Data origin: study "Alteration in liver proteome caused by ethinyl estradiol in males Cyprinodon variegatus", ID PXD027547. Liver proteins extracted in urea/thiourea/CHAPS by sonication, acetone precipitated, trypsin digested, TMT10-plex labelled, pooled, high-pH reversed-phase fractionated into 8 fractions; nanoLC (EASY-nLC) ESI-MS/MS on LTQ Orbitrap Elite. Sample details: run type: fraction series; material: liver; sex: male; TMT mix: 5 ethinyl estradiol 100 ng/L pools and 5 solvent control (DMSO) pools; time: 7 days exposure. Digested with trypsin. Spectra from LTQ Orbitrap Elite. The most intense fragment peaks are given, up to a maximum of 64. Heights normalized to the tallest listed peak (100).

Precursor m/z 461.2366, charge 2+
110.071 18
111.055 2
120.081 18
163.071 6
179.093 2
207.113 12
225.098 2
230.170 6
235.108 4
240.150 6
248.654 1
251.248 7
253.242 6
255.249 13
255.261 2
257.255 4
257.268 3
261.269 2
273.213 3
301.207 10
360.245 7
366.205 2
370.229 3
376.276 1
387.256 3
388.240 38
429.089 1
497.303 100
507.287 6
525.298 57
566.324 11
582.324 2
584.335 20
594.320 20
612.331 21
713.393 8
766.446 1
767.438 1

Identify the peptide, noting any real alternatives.
1. [+229.1629]-ASHSFSG - probable

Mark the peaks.
163.071 y2
301.207 b1
388.240 b2
525.298 b3
612.331 b4
370.229 b2-H2O
507.287 b3-H2O
594.320 b4-H2O
273.213 a1
360.245 a2
497.303 a3
584.335 a4
207.113 int SF-CO
225.098 int SH
235.108 int SF
110.071 immonium H
120.081 immonium F
230.170 tag ion

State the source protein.
Regucalcin (A0A3Q2DD71), residues 292 to 298.